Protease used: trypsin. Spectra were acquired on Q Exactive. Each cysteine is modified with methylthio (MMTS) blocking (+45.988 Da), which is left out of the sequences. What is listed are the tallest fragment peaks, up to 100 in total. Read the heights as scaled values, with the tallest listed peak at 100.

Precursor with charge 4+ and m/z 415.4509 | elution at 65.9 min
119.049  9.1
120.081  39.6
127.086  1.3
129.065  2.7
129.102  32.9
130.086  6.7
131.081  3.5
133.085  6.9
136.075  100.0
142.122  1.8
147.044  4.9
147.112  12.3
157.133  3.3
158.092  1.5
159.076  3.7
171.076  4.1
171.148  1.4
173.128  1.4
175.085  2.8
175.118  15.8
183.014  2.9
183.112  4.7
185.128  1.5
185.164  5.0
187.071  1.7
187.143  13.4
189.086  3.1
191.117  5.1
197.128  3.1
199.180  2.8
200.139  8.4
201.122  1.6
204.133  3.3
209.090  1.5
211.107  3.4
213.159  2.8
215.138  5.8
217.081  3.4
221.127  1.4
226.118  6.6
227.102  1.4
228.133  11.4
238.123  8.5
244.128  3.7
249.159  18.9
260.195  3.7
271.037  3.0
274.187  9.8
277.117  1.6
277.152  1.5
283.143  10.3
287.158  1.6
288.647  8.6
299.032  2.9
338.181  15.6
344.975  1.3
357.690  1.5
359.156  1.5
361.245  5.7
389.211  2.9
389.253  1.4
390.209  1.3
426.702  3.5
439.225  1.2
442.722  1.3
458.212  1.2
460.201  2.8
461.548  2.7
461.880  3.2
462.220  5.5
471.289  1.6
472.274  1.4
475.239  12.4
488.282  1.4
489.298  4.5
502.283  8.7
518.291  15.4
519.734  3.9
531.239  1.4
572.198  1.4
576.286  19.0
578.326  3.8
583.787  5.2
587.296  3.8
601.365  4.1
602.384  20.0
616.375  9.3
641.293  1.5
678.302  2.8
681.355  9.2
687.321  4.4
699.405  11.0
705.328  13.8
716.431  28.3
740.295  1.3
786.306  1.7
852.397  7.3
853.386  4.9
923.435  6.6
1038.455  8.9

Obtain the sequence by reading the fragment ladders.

Precursor m/z 415.4509 at 4+ works out to 1657.774 Da neutral mass.

We read the y series from the C-terminus, starting from water plus a proton (19.018):
y1 175.118: +156.100 = R
y2 338.181: +163.063 = Y
y3 475.239: +137.058 = H
y4 576.286: +101.047 = T
y5 705.328: +129.042 = E
y6 852.397: +147.069 = F
y7 923.435: +71.038 = A
y8 1038.455: +115.020 = D
From: last y ion; to: whole peptide (MH+); difference: 620.33 = a gap that this step does not resolve

Result: [620.33 Da]DAFETHYR, incomplete where a mass is shown.

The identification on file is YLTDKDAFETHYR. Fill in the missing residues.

Gap 620.33 -> YLTDK (620.317)
Peptide mass: 1657.774 Da (calculated).

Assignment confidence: very high
Peak labels: 136.075 is Imm-Y; 120.081 is Imm-F; 576.286 is y4; 249.159 is a2; 175.118 is y1; 338.181 is y2; 705.328 is y5; 187.143 is int. LT-CO; 475.239 is y3; 1038.455 is y8; 288.647 is y4++; 238.123 is y3++; 852.397 is y6; 923.435 is y7; 215.138 is int. LT; 462.220 is y7++; 687.321 is y5-H2O; 519.734 is y8++; 244.128 is int. DK; 159.076 is int. DA-CO; 426.702 is y6++; 217.081 is int. TD; 461.880 is y11+++ 13C; 189.086 is int. TD-CO; 197.128 is int. LT-H2O; 460.201 is int. TDKD; 461.548 is y11+++; 187.071 is int. DA; 277.117 is int. FE; 359.156 is int. DKD; 641.293 is y10++; 277.152 is b2; 158.092 is y1-NH3; 458.212 is y3-NH3